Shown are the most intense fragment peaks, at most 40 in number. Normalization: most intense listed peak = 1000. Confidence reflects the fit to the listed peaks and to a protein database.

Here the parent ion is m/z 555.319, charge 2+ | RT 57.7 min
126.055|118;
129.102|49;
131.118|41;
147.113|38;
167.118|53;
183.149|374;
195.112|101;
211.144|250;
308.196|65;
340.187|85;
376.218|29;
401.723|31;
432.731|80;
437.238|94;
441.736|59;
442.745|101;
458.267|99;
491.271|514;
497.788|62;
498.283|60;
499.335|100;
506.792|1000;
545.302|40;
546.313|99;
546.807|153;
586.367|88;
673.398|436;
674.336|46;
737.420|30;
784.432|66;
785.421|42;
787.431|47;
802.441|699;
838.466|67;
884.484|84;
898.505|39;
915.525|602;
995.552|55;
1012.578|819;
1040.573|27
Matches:
#1 PPLESSPRVK	99%
Calculated monoisotopic mass: 1108.6241 Da
Bonds covered: 8 of 9
Termini: one end was not made by the enzyme
Order not fixed by the main ion series: P7-R8
Fragment assignments:
- y1 +K, 147.113
- y4 +PRV, 499.335
- y5 +S, 586.367
- y6 +S, 673.398
- y7 +E, 802.441
- y7^2, 401.723
- y8 +L, 915.525
- y8^2, 458.267
- y9 +P, 1012.578
- y9^2, 506.792
- b2 +PP, 195.112
- b3 +L, 308.196
- b4 +E, 437.238
- b8^2, 432.731
- y1-18, 129.102
- y7-18, 784.432
- y7-17, 785.421
- y8-17, 898.505
- y9-17, 995.552
- y9-18^2, 497.788
- y9-17^2, 498.283
- a2, 167.118
- p-18^2, 546.313
- p-17^2, 546.807
- PL-28 internal, 183.149
- PL internal, 211.144
- PLE internal, 340.187

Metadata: Digestion of the proteins employed trypsin. Spectra from Orbitrap Exploris 480, fragmentation method HCD.